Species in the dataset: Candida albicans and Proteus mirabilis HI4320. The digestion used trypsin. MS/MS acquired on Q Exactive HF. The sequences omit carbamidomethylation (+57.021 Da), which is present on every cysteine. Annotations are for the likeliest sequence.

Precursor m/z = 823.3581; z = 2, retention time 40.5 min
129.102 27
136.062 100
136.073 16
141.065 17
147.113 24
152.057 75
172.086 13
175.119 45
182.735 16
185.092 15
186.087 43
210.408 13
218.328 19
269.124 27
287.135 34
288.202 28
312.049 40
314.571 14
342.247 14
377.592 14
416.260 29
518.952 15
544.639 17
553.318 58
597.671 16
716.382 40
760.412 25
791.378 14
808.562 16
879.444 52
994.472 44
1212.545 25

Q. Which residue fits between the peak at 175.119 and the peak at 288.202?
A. Gap: 113.083 | Match: leucine or isoleucine (L/I) | Residue mass: 113.084

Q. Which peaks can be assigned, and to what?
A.
175.12,y1
288.20,y2
416.26,y3
553.32,y4
716.38,y5
879.44,y6
994.47,y7
1212.55,y9
186.09,b2
287.14,b3
269.12,b3-H2O
136.07,imm(Y)

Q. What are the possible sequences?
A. ANTM(+15.99)SMDYYHQIR
Probability: 95%

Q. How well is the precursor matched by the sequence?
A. Calculation gives m/z 823.3585, hence an error of -0.5 ppm.

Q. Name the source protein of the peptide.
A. Bifunctional aspartokinase/homoserine dehydrogenase (thrA, B1VJ39, Proteus mirabilis), residues 581 to 593.

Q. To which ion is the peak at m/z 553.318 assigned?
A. For m/z 553.318, the assignment is y4: the last 4 residues (HQIR), charge 1+.